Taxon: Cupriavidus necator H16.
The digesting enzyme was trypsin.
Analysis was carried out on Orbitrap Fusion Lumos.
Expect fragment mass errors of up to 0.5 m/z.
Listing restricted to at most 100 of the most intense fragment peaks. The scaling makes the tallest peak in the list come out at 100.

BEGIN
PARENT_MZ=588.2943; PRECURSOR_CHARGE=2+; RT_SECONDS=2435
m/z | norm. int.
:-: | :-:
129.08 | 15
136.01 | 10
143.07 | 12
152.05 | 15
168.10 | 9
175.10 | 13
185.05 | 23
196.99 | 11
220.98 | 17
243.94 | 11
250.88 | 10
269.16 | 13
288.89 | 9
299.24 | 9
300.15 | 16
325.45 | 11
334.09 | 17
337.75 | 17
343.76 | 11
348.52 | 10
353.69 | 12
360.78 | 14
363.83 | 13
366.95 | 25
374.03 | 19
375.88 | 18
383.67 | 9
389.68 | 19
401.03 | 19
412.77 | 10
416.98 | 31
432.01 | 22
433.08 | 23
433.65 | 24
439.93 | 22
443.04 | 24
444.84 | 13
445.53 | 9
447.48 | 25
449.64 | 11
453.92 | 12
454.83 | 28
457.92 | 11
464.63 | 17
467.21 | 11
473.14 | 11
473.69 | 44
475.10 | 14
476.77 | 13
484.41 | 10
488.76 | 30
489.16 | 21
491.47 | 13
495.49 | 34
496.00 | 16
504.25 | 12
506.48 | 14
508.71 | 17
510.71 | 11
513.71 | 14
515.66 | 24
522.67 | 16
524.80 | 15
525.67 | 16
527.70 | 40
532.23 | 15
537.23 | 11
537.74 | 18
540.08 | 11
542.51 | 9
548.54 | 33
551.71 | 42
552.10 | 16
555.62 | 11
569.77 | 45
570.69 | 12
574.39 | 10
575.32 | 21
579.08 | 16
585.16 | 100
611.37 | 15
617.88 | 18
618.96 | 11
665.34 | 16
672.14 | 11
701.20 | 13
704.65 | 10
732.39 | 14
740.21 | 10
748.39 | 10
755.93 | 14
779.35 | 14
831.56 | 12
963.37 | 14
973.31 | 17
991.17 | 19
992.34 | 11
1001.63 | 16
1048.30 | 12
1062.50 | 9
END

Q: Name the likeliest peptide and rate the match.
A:
1. LADYQPAGANR (0.99)

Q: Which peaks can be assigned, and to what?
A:
  585.16 y6
  416.98 y4
  185.05 b2
  991.17 y9
  579.08 prec-H2O++
  300.15 b3
  175.10 y1
  992.34 y9 isotope
  136.01 imm Y
  1062.50 y10
  288.89 y2

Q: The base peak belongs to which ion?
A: Identity of m/z 585.16: y6 - the last 6 residues (PAGANR), charge 1+.

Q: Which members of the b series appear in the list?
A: b2 and b3.

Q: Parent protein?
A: Conserved hypothetical membrane protein (H16_B2071, Q0JZH1), residues 686 to 696.